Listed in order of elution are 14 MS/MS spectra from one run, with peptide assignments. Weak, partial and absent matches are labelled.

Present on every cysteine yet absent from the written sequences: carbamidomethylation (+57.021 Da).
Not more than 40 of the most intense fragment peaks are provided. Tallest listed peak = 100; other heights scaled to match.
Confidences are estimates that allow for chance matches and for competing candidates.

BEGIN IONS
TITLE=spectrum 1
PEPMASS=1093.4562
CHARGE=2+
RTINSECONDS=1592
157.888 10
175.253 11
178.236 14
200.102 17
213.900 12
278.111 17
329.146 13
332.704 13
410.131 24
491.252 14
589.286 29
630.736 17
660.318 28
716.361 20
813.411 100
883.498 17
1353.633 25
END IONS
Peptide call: AQENYEGGEEVS(+79.97)PPQTKDQ (confidence 90%)
Modifications: phosphorylation on S12
Molecular formula: C87H133N24O40P
Protein match: Ubiquitin specific peptidase 9, X chromosome (Usp9x, G3UZS3)
Residues whose order the peaks leave open: A1-Q2, N4-S12, P14-Q15, T16-Q19
Peak identities:
* 813.411 = y7
* 1353.633 = y13-H3PO4
* 716.361 = y6
* 200.102 = b2
* 491.252 = y4
* 329.146 = b3

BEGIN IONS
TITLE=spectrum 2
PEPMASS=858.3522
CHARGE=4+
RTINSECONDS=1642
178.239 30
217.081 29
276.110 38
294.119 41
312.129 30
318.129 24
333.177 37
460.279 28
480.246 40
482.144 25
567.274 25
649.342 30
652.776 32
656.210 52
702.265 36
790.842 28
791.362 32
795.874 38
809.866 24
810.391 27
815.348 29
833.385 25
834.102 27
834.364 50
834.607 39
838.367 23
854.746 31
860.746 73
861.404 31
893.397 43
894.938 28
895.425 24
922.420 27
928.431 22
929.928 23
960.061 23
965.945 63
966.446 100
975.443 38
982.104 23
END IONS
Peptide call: SSHCDS(+79.97)PPRSQT(+79.97)PQDTNRAEIDSHSFGEK (confidence 55%); or SSHCDS(+79.97)PPRS(+79.97)QTPQDTNRAEIDSHSFGEK (confidence 20%); or something else (confidence 25%)
Too few site-determining ions to place the modification firmly.
Peak identities under the best match:
* 966.446 = y17++ M+1
* 965.945 = y17++
* 656.210 = b6-H3PO4
* 294.119 = b3-H2O
* 480.246 = y4
* 795.874 = y14++
* 333.177 = y3
* 791.362 = y7
* 312.129 = b3
* 567.274 = y5

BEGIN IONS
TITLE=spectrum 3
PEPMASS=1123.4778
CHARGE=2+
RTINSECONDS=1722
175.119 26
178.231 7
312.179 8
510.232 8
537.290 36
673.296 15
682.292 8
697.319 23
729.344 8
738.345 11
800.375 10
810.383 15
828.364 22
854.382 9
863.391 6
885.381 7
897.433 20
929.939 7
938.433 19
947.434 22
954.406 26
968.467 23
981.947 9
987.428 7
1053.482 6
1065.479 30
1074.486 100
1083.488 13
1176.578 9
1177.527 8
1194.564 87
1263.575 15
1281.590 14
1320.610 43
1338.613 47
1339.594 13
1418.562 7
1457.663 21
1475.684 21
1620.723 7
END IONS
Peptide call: AGGSPASYHGS(+79.97)PEASLCPQHR (confidence 90%); or AGGS(+79.97)PASYHGSPEASLCPQHR (confidence 5%)
Too few site-determining ions to place the modification firmly.
Modifications: phosphorylation on S11
Molecular formula: C90H137N30O34PS
Protein match: MKIAA1065 protein (Epn2, Q69ZS5)
Residues whose order the peaks leave open: A1-S4, P5-H9, P12-E13, S15-L16, P18-Q19
Peak identities under the best match:
* 1074.486 = parent-H3PO4++
* 1194.564 = y10
* 1320.610 = y12-H3PO4
* 537.290 = y4
* 954.406 = b11-H3PO4
* 175.119 = y1
* 968.467 = y8
* 697.319 = y5
* 828.364 = b9
* 1457.663 = y13-H3PO4
* 897.433 = y7
* 938.433 = y17-H3PO4++
* 673.296 = b8-H2O
* 1263.575 = y11-H3PO4
* 1176.578 = y10-H2O
* 854.382 = y15-H3PO4++
* 981.947 = y18-H3PO4++
* 510.232 = b7-H2O
* 729.344 = y13-H3PO4++
* 1177.527 = y10-NH3
* 312.179 = y2
* 885.381 = b10
* 987.428 = y17++
* 1418.562 = y12
* 1620.723 = y14-H3PO4

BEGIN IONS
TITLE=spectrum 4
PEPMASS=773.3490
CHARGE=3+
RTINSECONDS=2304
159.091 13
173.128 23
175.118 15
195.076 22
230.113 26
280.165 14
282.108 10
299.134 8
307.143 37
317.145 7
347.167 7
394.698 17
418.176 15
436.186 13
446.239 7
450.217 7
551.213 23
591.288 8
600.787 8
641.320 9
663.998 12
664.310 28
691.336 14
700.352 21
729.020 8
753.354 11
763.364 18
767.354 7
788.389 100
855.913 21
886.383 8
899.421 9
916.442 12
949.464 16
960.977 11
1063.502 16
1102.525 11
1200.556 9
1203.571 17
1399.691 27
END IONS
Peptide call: ETS(+79.97)PISSHPVTWQPSKEGDR (confidence 75%); or ET(+79.97)SPISSHPVTWQPSKEGDR (confidence 10%)
Too few site-determining ions to place the modification firmly.
Protein match: Regulating synaptic membrane exocytosis protein 1 (Rims1, Q99NE5)
Peak identities under the best match:
* 788.389 = y7
* 1399.691 = y12
* 855.913 = y15++
* 700.352 = y12++
* 394.698 = y7++
* 1203.571 = y10
* 175.118 = y1
* 691.336 = y6
* 159.091 = imm. W
* 916.442 = y8
* 1102.525 = y9
* 960.977 = y17++
* 899.421 = y8-NH3
* 767.354 = parent-H2O+++
* 450.217 = y8-NH3++
* 347.167 = y3

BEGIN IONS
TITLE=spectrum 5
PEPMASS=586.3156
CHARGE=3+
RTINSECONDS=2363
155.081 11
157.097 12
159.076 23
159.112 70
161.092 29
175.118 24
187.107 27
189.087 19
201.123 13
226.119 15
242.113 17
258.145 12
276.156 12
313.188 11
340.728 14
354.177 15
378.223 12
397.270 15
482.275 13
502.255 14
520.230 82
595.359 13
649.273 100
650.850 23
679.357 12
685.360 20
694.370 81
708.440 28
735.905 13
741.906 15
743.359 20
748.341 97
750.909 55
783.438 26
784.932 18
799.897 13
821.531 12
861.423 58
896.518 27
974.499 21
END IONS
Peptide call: TSPQQKLIIVEGCQR (confidence 99%)
Modifications: only the fixed ones
Molecular formula: C74H129N23O24S
Residues whose order the peaks leave open: T1-S2, P3-L7, G12-Q14
Peak identities:
* 649.273 = y5
* 748.341 = y6
* 520.230 = y4
* 861.423 = y7
* 161.092 = a2
* 708.440 = int PQQKLI
* 896.518 = b8
* 783.438 = b7
* 175.118 = y1
* 974.499 = y8
* 189.087 = b2
* 784.932 = y13++
* 226.119 = int PQ
* 354.177 = int PQQ
* 482.275 = int PQQK
* 595.359 = int PQQKL
* 258.145 = a3

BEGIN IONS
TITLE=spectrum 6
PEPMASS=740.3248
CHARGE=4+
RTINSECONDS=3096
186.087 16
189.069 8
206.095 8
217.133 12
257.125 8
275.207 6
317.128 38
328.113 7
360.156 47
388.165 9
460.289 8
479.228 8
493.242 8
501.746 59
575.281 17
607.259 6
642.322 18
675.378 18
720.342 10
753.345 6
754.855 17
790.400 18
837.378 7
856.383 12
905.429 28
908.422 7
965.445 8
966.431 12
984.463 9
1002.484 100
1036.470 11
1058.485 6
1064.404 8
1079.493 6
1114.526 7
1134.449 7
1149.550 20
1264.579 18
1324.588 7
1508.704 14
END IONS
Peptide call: MGQAGSTIS(+79.97)NSHAQPFDFPDDSQNAKK (confidence 45%); or MGQAGSTISNS(+79.97)HAQPFDFPDDSQNAKK (confidence 25%); or MGQAGS(+79.97)TISNSHAQPFDFPDDSQNAKK (confidence 15%); or MGQAGST(+79.97)ISNSHAQPFDFPDDSQNAKK (confidence 10%)
Too few site-determining ions to place the modification firmly.
Protein match: Gap junction alpha-1 protein (Gja1, P23242)
Peak identities under the best match:
* 1002.484 = y9
* 501.746 = y9++
* 360.156 = int PFD
* 317.128 = b3
* 905.429 = y8
* 1149.550 = y10
* 790.400 = y7
* 675.378 = y6
* 1264.579 = y11
* 575.281 = y10++
* 754.855 = y13++
* 186.087 = int GQ
* 1508.704 = y13
* 856.383 = b17-H3PO4++
* 388.165 = b4
* 189.069 = b2
* 257.125 = int GQA
* 460.289 = y4
* 1114.526 = y20-H3PO4++
* 328.113 = int PDD
* 275.207 = y2

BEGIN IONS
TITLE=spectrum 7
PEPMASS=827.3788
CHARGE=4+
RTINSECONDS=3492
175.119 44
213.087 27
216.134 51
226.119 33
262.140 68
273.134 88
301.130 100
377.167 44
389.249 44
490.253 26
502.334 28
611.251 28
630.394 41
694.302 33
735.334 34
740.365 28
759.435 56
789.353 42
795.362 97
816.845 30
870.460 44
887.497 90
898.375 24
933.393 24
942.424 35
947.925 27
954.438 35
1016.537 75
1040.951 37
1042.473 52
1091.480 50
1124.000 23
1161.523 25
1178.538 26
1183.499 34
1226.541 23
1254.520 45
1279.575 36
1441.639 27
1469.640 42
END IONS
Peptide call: SKYSEDSRETTGGAPTMS(+79.97)PDLEQEQLTIR (confidence 80%); or SKYSEDSRETTGGAPT(+79.97)MSPDLEQEQLTIR (confidence 10%)
Too few site-determining ions to place the modification firmly.
Protein match: Reticulon-3 (Rtn3, Q9ES97)
Peak identities under the best match:
* 887.497 = y7
* 1016.537 = y8
* 759.435 = y6
* 216.134 = b2
* 389.249 = y3
* 870.460 = y7-NH3
* 175.119 = y1
* 1469.640 = b14
* 630.394 = y5
* 735.334 = b14++
* 226.119 = int GAP
* 502.334 = y4

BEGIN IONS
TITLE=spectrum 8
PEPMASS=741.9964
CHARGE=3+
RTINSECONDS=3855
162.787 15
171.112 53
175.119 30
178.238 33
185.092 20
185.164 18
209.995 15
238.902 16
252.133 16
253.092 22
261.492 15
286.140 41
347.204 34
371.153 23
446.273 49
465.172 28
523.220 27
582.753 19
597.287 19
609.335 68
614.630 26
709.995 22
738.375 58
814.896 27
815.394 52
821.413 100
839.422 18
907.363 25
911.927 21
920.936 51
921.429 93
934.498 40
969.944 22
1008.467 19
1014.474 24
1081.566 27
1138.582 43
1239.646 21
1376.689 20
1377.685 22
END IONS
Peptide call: VADPDHDHTGFLT(+79.97)EYVATR (confidence 99%)
Modifications: phosphorylation on T13
Molecular formula: C94H139N26O35P
Residues whose order the peaks leave open: V1-A2, P4-G10, F11-T13, A17-T18
Peak identities:
* 821.413 = y7-H3PO4
* 921.429 = y16-H3PO4++ M+1
* 609.335 = y5
* 738.375 = y6
* 171.112 = b2
* 815.394 = y14-H3PO4++ M+1
* 920.936 = y16-H3PO4++
* 446.273 = y4
* 1138.582 = y10-H3PO4
* 286.140 = b3
* 934.498 = y8-H3PO4
* 347.204 = y3
* 175.119 = y1
* 465.172 = int DPDH
* 523.220 = b10++
* 1081.566 = y9-H3PO4
* 814.896 = y14-H3PO4++
* 1014.474 = y8-H2O
* 253.092 = int DH
* 1377.685 = y12-H3PO4 M+1
* 1239.646 = y11-H3PO4
* 1376.689 = y12-H3PO4

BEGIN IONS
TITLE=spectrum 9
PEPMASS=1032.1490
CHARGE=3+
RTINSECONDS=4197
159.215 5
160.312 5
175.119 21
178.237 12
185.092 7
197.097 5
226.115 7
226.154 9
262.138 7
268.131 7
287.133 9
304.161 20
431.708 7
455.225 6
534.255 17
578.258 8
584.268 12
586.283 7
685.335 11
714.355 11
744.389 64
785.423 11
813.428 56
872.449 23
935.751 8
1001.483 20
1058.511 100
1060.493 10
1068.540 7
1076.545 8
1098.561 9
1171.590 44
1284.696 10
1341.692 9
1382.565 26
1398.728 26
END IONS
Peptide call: KPSLCQVPSTS(+79.97)STDGAGGLLGEQPLTEER (confidence 35%); or KPSLCQVPSTSS(+79.97)TDGAGGLLGEQPLTEER (confidence 35%); or KPSLCQVPSTSST(+79.97)DGAGGLLGEQPLTEER (confidence 20%); or KPSLCQVPS(+79.97)TSSTDGAGGLLGEQPLTEER (confidence 5%)
Too few site-determining ions to place the modification firmly.
Protein match: Rho GTPase-activating protein 39 (Arhgap39, P59281)
Peak identities under the best match:
* 1058.511 = y9
* 744.389 = y6
* 813.428 = b7
* 1171.590 = y10
* 1398.728 = y13
* 872.449 = y7
* 175.119 = y1
* 1001.483 = y8
* 304.161 = y2
* 534.255 = y4
* 714.355 = b6
* 685.335 = int PSLCQV
* 1284.696 = y11
* 1098.561 = b10
* 226.154 = b2
* 1341.692 = y12
* 287.133 = y2-NH3
* 185.092 = int PS

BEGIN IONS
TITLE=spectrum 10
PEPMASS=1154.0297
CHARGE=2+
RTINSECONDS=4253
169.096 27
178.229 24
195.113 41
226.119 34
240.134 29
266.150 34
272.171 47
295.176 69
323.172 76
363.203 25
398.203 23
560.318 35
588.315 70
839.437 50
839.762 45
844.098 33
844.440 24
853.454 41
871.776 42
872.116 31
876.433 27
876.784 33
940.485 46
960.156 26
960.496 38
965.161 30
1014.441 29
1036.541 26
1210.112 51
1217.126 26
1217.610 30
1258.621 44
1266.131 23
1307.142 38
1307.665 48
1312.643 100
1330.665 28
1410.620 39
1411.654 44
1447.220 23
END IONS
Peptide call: ASPAAAEEAVPEWASCLKS(+79.97)PR (confidence 55%); or something else (confidence 45%)
Peak identities:
* 1312.643 = y11-H3PO4
* 272.171 = y2
* 1410.620 = y11
* 398.203 = b5

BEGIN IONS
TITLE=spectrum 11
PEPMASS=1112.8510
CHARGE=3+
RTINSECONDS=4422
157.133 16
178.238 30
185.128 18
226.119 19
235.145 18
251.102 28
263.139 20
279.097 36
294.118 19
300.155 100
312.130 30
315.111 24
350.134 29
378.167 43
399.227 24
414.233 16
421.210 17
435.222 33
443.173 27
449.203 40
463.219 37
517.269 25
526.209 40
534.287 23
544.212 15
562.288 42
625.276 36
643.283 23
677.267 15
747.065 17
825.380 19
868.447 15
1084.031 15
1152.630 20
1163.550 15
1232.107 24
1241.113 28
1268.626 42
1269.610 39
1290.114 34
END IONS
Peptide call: LADYVVPGCQTVLS(+79.97)PTASEPDTTLTKTS(+79.97)PK (confidence 30%); or LADYVVPGCQTVLSPTAS(+79.97)EPDTTLTKTS(+79.97)PK (confidence 10%); or LADYVVPGCQTVLSPT(+79.97)ASEPDTTLTKTS(+79.97)PK (confidence 5%); or something else (confidence 55%)
Too few site-determining ions to place the modification firmly.
Peak identities under the best match:
* 300.155 = b3
* 378.167 = int DYV
* 1268.626 = y11
* 562.288 = b5
* 449.203 = int ADYV
* 463.219 = b4
* 435.222 = a4
* 350.134 = int ADY
* 443.173 = int PGCQ
* 315.111 = int PGC
* 643.283 = int PGCQTV
* 185.128 = b2
* 157.133 = a2
* 414.233 = y4-H3PO4

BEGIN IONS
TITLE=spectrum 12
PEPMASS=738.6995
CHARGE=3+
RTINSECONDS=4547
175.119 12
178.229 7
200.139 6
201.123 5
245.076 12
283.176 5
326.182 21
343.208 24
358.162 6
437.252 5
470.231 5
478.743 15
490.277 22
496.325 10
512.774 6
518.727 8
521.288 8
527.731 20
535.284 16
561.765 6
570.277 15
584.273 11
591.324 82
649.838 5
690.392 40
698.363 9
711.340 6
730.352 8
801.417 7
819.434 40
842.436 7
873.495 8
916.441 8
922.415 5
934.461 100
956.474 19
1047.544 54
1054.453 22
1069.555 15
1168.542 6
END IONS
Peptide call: KKGS(+79.97)ISDGSNILDEVTFPAR (confidence 50%); or KKGSIS(+79.97)DGSNILDEVTFPAR (confidence 35%); or KKGSISDGS(+79.97)NILDEVTFPAR (confidence 10%)
Too few site-determining ions to place the modification firmly.
Protein match: Membrane protein MLC1 (Mlc1, Q8VHK5)
Peak identities under the best match:
* 934.461 = y8
* 591.324 = y5
* 1047.544 = y9
* 690.392 = y6
* 819.434 = y7
* 343.208 = y3
* 490.277 = y4
* 1054.453 = b10
* 326.182 = y3-NH3
* 527.731 = b10++
* 956.474 = b10-H3PO4
* 535.284 = b11-H3PO4++
* 1069.555 = b11-H3PO4
* 478.743 = b10-H3PO4++
* 175.119 = y1
* 245.076 = int DE
* 584.273 = b11++
* 496.325 = b5-H3PO4
* 518.727 = b10-H2O++
* 801.417 = y7-H2O
* 842.436 = b9-H3PO4
* 358.162 = int LDE
* 201.123 = int IS

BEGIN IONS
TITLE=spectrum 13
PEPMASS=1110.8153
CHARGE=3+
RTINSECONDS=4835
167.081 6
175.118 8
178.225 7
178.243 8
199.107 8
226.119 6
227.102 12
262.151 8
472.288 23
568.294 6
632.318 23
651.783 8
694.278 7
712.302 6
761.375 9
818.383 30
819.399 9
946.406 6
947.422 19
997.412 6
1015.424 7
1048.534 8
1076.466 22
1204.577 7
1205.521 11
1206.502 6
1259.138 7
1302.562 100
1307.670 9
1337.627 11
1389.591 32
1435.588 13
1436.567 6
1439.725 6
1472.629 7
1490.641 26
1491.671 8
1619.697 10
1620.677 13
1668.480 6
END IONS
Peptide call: KISS(+79.97)ESFSSLSSDYLETSPEEEGECPLSR (confidence 45%); or KIS(+79.97)SESFSSLSSDYLETSPEEEGECPLSR (confidence 40%); or KISSES(+79.97)FSSLSSDYLETSPEEEGECPLSR (confidence 10%)
Too few site-determining ions to place the modification firmly.
Protein match: Guanylate cyclase soluble subunit alpha-2 (Gucy1a2, F8VQK3)
Peak identities under the best match:
* 1302.562 = y11
* 1389.591 = y12
* 818.383 = y7
* 1490.641 = y13
* 632.318 = y5
* 472.288 = y4
* 1076.466 = y9
* 947.422 = y8
* 1435.588 = b13
* 227.102 = int PE
* 1205.521 = y10
* 1337.627 = b13-H3PO4
* 1619.697 = y14
* 262.151 = y2
* 651.783 = y11++
* 175.118 = y1
* 1048.534 = b10-H3PO4
* 199.107 = int PE-CO
* 694.278 = b6-H2O
* 1015.424 = b9-H2O
* 1472.629 = y13-H2O
* 997.412 = y17-NH3++

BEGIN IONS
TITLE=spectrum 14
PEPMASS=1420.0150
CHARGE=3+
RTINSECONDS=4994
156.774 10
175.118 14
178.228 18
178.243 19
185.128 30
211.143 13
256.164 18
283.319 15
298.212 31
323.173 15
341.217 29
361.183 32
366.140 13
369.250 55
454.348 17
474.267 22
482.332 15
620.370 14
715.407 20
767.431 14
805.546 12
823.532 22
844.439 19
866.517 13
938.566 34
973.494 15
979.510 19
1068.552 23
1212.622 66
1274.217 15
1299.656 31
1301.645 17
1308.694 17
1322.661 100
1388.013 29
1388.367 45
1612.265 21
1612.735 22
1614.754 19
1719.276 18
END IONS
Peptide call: IALALNKVDGPDVALKDS(+79.97)DQVAQSDGEESPAAEEQLLGER (confidence 50%); or IALALNKVDGPDVALKDSDQVAQS(+79.97)DGEESPAAEEQLLGER (confidence 40%)
Too few site-determining ions to place the modification firmly.
Protein match: Protein transport protein Sec31A (Sec31a, Q3UPL0)
Peak identities under the best match:
* 1322.661 = b25++
* 1212.622 = y11
* 369.250 = b4
* 938.566 = b9
* 361.183 = y3
* 1299.656 = y12
* 298.212 = b3
* 185.128 = b2
* 474.267 = y4
* 823.532 = b8
* 715.407 = y6
* 1614.754 = y15
* 844.439 = y7
* 256.164 = int ALA
* 973.494 = y8
* 482.332 = b5
* 175.118 = y1

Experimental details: Sample organism: Mus musculus. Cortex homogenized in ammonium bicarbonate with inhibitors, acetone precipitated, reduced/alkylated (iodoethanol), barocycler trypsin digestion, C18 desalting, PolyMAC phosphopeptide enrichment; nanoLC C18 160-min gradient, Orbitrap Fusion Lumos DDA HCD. The sample: strain: C57; material: sensorimotor cortex homogenate; treatment: alpha-synuclein preformed fibrils; time: 3 months post-injection; extract: phosphopeptide enrichment (PolyMAC). The digesting enzyme was trypsin. Instrument used: Orbitrap Fusion Lumos. Fragmentation used: HCD.